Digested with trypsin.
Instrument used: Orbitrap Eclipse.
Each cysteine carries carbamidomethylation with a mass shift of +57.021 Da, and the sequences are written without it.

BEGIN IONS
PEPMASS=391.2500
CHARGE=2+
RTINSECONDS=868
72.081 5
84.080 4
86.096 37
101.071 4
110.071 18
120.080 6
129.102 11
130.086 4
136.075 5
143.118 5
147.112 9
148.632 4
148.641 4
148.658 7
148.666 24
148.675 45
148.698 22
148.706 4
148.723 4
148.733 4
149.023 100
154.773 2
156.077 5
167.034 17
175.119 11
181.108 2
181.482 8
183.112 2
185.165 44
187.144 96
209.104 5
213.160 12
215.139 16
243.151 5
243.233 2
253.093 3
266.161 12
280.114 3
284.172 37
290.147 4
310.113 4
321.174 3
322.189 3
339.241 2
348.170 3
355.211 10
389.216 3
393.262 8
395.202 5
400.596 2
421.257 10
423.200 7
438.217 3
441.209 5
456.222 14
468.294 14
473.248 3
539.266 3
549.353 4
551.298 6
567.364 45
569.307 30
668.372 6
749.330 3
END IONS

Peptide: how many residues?
A total of 7 residues.

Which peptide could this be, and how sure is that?
TIVLAHK
How sure: firm

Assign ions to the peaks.
a2: 187.14
y5: 567.36
imm. L/I: 86.10
y2: 284.17
imm. H: 110.07
b2: 215.14
y4: 468.29
y2-H2O: 266.16
y1-H2O: 129.10
y3: 355.21
VLAH internal: 421.26
y1: 147.11
imm. V: 72.08
imm. K-NH3: 84.08
y1-NH3: 130.09
LAH internal: 322.19

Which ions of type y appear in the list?
y1, y2, y3, y4 and y5.

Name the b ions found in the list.
b2.